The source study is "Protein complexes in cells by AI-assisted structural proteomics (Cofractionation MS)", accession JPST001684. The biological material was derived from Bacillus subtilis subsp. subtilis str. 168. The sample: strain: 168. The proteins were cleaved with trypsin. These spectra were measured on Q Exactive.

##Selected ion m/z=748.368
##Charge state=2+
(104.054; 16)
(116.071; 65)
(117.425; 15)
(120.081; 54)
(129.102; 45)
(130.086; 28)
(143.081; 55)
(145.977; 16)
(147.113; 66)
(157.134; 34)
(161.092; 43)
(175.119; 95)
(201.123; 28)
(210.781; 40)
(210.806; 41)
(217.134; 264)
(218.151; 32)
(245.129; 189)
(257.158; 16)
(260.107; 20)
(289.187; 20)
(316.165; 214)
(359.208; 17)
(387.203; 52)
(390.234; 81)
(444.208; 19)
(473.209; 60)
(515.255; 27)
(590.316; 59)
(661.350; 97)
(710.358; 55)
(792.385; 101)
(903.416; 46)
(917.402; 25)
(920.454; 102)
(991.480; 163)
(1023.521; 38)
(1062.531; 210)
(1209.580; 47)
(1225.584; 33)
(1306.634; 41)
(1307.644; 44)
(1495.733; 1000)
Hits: {"GGRSDEAIMASFVR": "90%"}
Modifications: none; Elemental formula: C62H102N20O21S; Explained intensity: 37%; Bonds covered: 5 of 13; Order not fixed by the main ion series: G1-R3, S4-D5, E6-I8, A10-V13
Explained peaks: {"y1": 175.119, "y6": 710.358, "y9": 1023.521, "y11": 1225.584, "b5": 473.209, "b9": 917.402, "y2-NH3": 257.158, "parent": 1495.733, "Imm-M": 104.054, "Imm-F": 120.081}